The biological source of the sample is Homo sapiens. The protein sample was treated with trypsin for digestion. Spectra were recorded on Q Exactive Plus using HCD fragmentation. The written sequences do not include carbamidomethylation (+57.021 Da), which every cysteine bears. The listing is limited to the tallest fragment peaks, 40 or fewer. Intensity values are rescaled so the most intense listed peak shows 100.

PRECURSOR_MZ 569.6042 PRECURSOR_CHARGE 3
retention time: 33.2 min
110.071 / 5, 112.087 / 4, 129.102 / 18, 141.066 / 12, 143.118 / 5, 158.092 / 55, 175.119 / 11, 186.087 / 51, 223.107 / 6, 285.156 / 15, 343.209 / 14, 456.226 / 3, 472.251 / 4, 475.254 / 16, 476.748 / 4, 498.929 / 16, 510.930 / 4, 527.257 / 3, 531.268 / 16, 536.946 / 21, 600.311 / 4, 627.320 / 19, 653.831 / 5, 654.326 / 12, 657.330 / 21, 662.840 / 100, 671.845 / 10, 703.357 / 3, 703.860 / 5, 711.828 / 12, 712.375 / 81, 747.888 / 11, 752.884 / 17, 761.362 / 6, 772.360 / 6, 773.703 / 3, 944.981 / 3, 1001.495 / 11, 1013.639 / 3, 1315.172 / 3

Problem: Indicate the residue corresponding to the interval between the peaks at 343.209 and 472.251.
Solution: The separation is 129.042, consistent with glutamate (E) at residue mass 129.043.

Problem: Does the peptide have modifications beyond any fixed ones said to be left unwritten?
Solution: Yes. To report: phosphorylation on S8.

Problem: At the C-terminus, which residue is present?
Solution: R (arginine).

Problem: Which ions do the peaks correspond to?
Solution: 175.12: y(1) +R; 343.21: y(3) +AP; 472.25: y(4) +E; 600.31: y(6) +GA; 657.33: y(7) +G; 772.36: y(8) +D; 711.83: y(14)^2+; 761.36: y(15)^2+ +V; 186.09: b(2) +NA; 285.16: b(3) +V; 627.32: y(13)-H3PO4^2+; 662.84: y(14)-H3PO4^2+; 712.38: y(15)-H3PO4^2+; 747.89: y(16)-H3PO4^2+; 476.75: b(10)-H3PO4^2+; 158.09: a(2); 536.95: parent-H3PO4^3+; 112.09: immonium R-NH3

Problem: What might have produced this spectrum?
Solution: NAVAGRAS(+79.97)KDGGAEAPR
Match probability: 99%

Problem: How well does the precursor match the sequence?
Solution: The deviation from the calculated m/z of 569.6038 is +0.6 ppm.